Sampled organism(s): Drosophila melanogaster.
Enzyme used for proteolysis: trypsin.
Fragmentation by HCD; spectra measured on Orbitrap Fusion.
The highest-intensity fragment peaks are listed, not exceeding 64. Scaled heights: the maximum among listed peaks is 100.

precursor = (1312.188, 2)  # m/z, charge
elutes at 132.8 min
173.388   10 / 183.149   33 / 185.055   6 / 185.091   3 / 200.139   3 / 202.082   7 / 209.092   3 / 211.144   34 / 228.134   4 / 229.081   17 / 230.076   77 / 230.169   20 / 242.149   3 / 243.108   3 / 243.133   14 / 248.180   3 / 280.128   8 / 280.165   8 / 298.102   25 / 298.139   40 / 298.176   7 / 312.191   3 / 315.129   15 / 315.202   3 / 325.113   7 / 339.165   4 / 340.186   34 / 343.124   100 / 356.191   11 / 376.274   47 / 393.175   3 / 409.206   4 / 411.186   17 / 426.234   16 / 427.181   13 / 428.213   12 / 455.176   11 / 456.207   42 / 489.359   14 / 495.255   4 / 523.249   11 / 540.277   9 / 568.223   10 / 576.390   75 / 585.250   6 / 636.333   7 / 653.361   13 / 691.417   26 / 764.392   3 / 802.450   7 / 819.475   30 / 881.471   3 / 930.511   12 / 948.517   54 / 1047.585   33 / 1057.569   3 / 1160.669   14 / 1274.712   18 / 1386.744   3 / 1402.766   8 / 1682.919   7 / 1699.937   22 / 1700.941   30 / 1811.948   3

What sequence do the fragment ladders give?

Precursor m/z 1312.188 at 2+ works out to 2622.361 Da neutral mass.

y series, read from the C-terminus, starting from water plus a proton (19.018):
y1 376.274: +357.256 = K(+229.16)
y2 489.359: +113.085 = L/I
y3 576.390: +87.031 = S
y4 691.417: +115.027 = D
y5 819.475: +128.058 = Q
y6 948.517: +129.042 = E
y7 1047.585: +99.068 = V
y8 1160.669: +113.084 = L/I
y9 1274.712: +114.043 = N
y10 1402.766: +128.054 = Q
y? 1699.937: +297.171 = a gap of unknown composition
Mass difference, last y ion to MH+: 923.43 = a gap of unknown composition

b series, read from the N-terminus, starting from a proton (1.007):
b2 229.081: +228.074 = a gap that could be M + P, or N + N
b3 343.124: +114.043 = N
b4 456.207: +113.083 = L/I
b5 585.250: +129.043 = E

Between the cleavages of b 585.250 and y 1699.937, by the precursor mass: 339.19 = a gap of unknown composition

Reading, N- to C-terminus: <gap 228.074>NLE<gap 339.19><gap 297.171>QNLVEQDSLK[TMT6plex] (unresolved stretches are given as masses). Read L as L or I.

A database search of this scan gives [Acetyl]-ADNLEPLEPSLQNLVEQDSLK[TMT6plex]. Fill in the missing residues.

Gap 228.074 -> [Acetyl]-AD (228.075)
Gap 339.19 -> PLE (339.179)
Gap 297.171 -> PSL (297.169)
The peptide's calculated mass is 2622.359 Da.

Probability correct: 99%
Labelled peaks: 376.274 y1; 489.359 y2; 576.390 y3; 691.417 y4; 819.475 y5; 948.517 y6; 1047.585 y7; 1160.669 y8; 1274.712 y9; 1402.766 y10; 1699.937 y13; 229.081 b2; 343.124 b3; 456.207 b4; 585.250 b5; 802.450 y5-NH3; 930.511 y6-H2O; 1682.919 y13-NH3; 1811.948 y14-NH3; 325.113 b3-H2O; 568.223 b5-NH3; 315.129 a3; 428.213 a4; 183.149 internal PL-CO; 185.091 internal PS; 200.139 internal NL-CO; 202.082 internal DN-CO; 211.144 internal PL; 228.134 internal NL; 230.076 internal DN; 242.149 internal LQ; 243.108 internal QN; 243.133 internal LE; 280.165 internal PSL-H2O; 298.176 internal PSL; 340.186 internal LEP; 356.191 internal LQN; 426.234 internal PSLQ; 540.277 internal PSLQN; 653.361 internal PSLQNL; 230.169 intact tag; 1700.941 y13 M+1